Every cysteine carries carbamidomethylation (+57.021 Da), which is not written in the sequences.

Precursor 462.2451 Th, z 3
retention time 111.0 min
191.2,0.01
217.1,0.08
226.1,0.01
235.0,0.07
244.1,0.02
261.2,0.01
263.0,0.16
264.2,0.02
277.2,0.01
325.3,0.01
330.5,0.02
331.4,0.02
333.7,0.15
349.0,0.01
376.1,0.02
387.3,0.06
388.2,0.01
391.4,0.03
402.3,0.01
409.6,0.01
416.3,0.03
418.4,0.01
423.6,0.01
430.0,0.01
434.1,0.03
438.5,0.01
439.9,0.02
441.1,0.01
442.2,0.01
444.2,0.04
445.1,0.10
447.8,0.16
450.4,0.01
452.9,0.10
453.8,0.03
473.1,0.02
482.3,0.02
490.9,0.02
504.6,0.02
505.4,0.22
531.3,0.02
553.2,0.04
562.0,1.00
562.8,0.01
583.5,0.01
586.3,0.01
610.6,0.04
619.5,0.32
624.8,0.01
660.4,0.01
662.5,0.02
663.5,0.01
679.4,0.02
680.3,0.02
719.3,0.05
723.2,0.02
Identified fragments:
416.3  y3
553.2  y4
333.7  y5^2
391.4  y6^2
447.8  y7^2
505.4  y8^2
562.0  y9^2
619.5  y10^2
263.0  b2
376.1  b3
719.3  b6
473.1  b4-18
235.0  a2
Proposed peptide: FDLDLDLHQLR
Probability: 99%
PTMs: none
Molecular formula: C62H97N17O19
Calculated mass: 1383.7147 Da
Error: -0.9 ppm
Matched intensity: 70%
Species: Bacillus subtilis

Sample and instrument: Sample origin: Bacillus subtilis subsp. subtilis str. 168. Recorded for this sample: strain: 168 trp+; material: cells; extract: trypsin digest; method: LTQ Orbitrap Elite, CID. Proteins were digested with trypsin. Precursors were fragmented using CID. Fragment tolerance: 0.5 m/z.